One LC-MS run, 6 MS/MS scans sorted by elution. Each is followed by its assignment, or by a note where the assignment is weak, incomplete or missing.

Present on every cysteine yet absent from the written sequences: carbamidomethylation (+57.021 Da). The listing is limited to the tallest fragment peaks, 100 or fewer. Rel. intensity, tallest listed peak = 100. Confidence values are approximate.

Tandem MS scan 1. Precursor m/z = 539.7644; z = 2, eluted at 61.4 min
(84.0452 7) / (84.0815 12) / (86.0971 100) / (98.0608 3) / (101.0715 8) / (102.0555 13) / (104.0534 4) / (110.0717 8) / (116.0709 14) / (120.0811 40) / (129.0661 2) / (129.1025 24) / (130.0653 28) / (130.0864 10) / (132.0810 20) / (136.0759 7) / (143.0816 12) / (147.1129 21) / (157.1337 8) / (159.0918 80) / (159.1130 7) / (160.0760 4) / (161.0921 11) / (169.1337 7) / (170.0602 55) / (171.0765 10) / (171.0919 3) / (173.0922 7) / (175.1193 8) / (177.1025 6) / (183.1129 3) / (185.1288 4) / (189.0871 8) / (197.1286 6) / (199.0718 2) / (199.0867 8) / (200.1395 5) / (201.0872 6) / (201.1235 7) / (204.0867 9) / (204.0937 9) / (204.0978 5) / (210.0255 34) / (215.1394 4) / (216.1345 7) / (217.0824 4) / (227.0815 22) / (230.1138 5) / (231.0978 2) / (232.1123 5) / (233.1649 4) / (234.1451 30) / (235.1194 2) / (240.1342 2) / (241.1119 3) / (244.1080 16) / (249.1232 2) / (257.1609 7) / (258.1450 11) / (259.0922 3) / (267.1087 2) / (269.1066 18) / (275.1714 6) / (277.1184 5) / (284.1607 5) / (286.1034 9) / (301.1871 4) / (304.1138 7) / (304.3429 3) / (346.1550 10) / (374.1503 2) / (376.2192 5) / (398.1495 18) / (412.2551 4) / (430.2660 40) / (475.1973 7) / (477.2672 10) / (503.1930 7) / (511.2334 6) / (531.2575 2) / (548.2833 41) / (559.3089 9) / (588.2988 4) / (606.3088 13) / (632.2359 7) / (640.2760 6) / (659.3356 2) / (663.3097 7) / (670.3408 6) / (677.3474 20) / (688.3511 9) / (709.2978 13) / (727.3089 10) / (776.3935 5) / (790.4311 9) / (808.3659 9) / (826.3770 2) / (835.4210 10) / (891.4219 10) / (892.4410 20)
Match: WGFEEPVSK, 99%
Marked peaks: 84.0452 = Imm-E-H2O, 84.0815 = Imm-K-NH3, 102.0555 = Imm-E, 120.0811 = Imm-F, 129.1025 = y1-H2O, 130.0864 = y1-NH3, 147.1129 = y1, 159.0918 = Imm-W, 216.1345 = y2-H2O, 234.1451 = y2, 244.1080 = b2, 284.1607 = internal PVS, 412.2551 = y4-H2O, 430.2660 = y4, 559.3089 = y5, 670.3408 = y6-H2O, 688.3511 = y6, 835.4210 = y7, 892.4410 = y8

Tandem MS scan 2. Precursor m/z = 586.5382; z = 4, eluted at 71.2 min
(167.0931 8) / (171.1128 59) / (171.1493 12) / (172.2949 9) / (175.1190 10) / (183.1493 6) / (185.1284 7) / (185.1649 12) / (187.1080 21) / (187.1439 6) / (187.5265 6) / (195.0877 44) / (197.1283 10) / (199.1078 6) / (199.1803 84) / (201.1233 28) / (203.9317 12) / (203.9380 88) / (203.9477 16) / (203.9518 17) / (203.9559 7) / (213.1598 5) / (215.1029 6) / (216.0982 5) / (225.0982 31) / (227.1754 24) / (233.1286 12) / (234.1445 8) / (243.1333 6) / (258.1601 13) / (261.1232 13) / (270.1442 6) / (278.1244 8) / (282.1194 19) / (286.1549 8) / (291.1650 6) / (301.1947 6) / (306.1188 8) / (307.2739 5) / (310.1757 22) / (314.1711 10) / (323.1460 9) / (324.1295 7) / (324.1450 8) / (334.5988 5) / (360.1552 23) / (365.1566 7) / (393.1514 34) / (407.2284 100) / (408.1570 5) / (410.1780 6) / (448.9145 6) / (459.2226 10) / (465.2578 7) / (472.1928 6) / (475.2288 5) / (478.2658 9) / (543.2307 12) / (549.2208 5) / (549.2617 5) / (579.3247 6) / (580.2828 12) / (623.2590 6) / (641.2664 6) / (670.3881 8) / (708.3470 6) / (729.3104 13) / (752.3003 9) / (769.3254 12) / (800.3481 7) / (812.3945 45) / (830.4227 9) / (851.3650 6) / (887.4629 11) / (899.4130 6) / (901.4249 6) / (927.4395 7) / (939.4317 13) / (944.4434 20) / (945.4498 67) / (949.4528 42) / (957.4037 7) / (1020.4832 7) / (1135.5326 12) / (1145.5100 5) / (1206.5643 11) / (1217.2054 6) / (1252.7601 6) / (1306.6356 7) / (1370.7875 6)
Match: AVQGHSPFDVVAWHGNYAPYK, 99%
Marked peaks: 171.1128 = b2, 282.1194 = internal GHS, 310.1757 = y2, 314.1711 = internal DVV, 323.1460 = internal QGH, 360.1552 = internal PFD, 407.2284 = y3, 410.1780 = internal QGHS, 459.2226 = internal PFDV, 472.1928 = internal HGNY, 475.2288 = y8++, 478.2658 = y4, 580.2828 = b6, 812.3945 = y7, 939.4317 = b9, 949.4528 = y8, 1020.4832 = b10-H2O, 1135.5326 = y9, 1206.5643 = y10

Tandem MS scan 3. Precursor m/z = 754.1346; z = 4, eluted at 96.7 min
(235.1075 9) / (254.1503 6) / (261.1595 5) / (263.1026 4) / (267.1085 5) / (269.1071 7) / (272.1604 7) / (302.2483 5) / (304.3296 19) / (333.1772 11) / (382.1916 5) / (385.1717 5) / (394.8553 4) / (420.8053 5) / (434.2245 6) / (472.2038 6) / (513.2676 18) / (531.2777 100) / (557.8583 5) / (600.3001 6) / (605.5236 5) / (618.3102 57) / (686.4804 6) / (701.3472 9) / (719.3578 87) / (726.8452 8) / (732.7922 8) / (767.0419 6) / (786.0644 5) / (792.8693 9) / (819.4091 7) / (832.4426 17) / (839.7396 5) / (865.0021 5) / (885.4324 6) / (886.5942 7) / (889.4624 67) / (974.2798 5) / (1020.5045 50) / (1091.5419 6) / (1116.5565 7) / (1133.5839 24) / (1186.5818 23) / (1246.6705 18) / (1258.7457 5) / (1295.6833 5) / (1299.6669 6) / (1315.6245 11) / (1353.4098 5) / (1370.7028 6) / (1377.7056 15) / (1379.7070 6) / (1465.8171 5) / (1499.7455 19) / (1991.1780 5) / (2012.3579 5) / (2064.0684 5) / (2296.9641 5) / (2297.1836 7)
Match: IASTIGRDEGWLAEHMLIMGLTSPTGEK, 99%
Marked peaks: 254.1503 = b3-H2O, 267.1085 = internal EH, 269.1071 = internal HM, 272.1604 = b3, 333.1772 = y3, 382.1916 = internal HML, 385.1717 = internal PTGE, 434.2245 = y4, 513.2676 = y5-H2O, 531.2777 = y5, 600.3001 = y6-H2O, 618.3102 = y6, 701.3472 = y7-H2O, 719.3578 = y7, 832.4426 = y8, 889.4624 = y9, 1020.5045 = y10, 1091.5419 = b20++, 1116.5565 = y11-NH3, 1133.5839 = y11, 1186.5818 = b11, 1246.6705 = y12, 1299.6669 = b12, 1370.7028 = b13, 1377.7056 = y13, 1499.7455 = b14

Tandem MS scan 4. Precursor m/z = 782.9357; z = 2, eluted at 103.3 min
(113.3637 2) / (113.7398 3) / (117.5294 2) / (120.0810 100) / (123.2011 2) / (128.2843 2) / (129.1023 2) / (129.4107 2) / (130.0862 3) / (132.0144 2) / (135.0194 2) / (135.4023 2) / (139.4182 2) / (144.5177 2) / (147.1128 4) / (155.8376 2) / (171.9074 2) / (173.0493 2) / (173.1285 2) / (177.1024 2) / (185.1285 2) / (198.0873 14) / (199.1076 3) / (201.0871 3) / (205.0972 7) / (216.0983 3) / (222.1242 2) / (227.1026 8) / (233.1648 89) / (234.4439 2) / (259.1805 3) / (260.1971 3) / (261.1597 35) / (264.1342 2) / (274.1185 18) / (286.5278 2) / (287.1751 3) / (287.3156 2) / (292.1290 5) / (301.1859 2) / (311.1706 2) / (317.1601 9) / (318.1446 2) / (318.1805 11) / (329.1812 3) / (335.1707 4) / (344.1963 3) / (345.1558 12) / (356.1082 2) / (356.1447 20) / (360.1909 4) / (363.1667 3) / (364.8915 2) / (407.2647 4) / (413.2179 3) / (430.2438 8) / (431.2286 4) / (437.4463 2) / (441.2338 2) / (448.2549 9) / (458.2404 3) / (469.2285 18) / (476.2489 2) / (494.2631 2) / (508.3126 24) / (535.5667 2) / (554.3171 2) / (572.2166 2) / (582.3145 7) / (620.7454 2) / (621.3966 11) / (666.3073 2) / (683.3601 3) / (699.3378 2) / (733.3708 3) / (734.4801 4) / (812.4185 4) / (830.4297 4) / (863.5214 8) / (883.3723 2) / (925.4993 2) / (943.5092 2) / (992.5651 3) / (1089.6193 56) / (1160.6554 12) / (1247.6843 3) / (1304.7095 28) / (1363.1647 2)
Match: LFGSAPEEIITFLK, 99%
Marked peaks: 120.0810 = Imm-F, 129.1023 = y1-H2O, 130.0862 = y1-NH3, 147.1128 = y1, 177.1024 = internal FG-CO, 198.0873 = internal GSA-H2O, 199.1076 = internal PE-CO, 205.0972 = internal FG, 216.0983 = internal GSA, 227.1026 = internal PE, 233.1648 = a2, 260.1971 = y2, 261.1597 = b2, 274.1185 = internal FGS-H2O, 292.1290 = internal FGS, 318.1805 = b3, 356.1447 = internal PEE, 363.1667 = internal FGSA, 407.2647 = y3, 448.2549 = a5, 458.2404 = b5-H2O, 469.2285 = internal PEEI, 476.2489 = b5, 508.3126 = y4, 582.3145 = internal PEEII, 621.3966 = y5, 683.3601 = internal PEEIIT, 734.4801 = y6, 863.5214 = y7, 992.5651 = y8, 1089.6193 = y9, 1160.6554 = y10, 1247.6843 = y11, 1304.7095 = y12

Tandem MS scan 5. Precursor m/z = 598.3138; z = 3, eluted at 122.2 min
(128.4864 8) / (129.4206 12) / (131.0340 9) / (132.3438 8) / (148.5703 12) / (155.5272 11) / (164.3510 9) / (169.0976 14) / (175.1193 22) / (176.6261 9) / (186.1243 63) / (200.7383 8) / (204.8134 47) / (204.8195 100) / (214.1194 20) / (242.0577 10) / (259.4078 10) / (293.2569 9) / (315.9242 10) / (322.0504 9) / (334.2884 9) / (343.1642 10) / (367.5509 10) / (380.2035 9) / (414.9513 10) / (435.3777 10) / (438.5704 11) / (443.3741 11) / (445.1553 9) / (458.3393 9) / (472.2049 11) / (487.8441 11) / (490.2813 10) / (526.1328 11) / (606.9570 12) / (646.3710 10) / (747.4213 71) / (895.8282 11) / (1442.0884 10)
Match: NVEEVFNTITQMVLR, 90%
Marked peaks: 175.1193 = y1, 186.1243 = a2, 214.1194 = b2, 343.1642 = b3, 472.2049 = b4, 646.3710 = y5, 747.4213 = y6

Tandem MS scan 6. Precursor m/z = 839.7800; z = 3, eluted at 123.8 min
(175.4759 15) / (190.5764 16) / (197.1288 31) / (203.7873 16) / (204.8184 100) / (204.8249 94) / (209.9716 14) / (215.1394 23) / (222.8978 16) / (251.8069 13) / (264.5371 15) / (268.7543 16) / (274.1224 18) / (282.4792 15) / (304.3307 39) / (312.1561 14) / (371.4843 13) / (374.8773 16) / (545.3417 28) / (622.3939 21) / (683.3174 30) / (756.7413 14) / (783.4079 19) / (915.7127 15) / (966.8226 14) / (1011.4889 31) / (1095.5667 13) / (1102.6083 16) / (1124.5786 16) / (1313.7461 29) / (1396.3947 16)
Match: LCELPVAVAAIQQLSQIYNCVK, 60%
Marked peaks: 274.1224 = b2, 683.3174 = y5, 783.4079 = b7, 1011.4889 = y8, 1124.5786 = y9

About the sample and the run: Enzymatic digestion was performed using trypsin. Mass spectrometer: Q Exactive.